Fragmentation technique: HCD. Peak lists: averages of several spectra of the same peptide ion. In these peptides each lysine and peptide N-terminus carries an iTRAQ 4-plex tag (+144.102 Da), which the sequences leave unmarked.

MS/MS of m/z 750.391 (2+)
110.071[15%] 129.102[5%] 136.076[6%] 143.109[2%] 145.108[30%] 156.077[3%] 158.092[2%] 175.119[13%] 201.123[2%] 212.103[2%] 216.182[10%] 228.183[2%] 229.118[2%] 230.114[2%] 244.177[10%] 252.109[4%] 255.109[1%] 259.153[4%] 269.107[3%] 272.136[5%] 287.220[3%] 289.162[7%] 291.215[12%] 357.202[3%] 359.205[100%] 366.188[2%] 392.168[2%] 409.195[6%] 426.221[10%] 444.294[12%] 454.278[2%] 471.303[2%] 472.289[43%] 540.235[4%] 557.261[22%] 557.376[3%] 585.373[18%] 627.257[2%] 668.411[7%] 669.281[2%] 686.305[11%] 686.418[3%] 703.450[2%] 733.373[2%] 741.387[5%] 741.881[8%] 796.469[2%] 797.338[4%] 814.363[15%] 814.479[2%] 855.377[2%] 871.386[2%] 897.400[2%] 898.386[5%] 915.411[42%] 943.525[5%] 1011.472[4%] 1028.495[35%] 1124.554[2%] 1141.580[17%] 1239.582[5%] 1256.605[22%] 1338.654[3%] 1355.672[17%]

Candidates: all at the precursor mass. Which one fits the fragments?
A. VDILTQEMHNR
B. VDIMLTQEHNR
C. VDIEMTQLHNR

A (VDILTQEMHNR). Count of matched b and y ions: 17 for A, 9 for B and 9 for C.

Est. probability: 0.99
Fragment annotation:
y1	175.119
y2	289.162
y3	426.221
y4	557.261
y5	686.305
y6	814.363
y7	915.411
y8	1028.495
y9	1141.580
y10	1256.605
b1	244.177
b2	359.205
b3	472.289
b4	585.373
b5	686.418
b6	814.479
b7	943.525
y1-NH3	158.092
y2-NH3	272.136
y3-NH3	409.195
y4-NH3	540.235
y5-NH3	669.281
y6-NH3	797.338
y7-H2O	897.400
y7-NH3	898.386
y8-NH3	1011.472
y9-NH3	1124.554
y10-NH3	1239.582
b3-H2O	454.278
b5-H2O	668.411
b6-H2O	796.469
a1	216.182
a3	444.294
a4	557.376
precursor-H2O++	741.387
precursor-NH3++	741.881
int DI-CO	201.123
int TQ-H2O	212.103
int DI	229.118
int TQ	230.114
int HN	252.109
int MH	269.107
immonium H	110.071
whole tag	145.108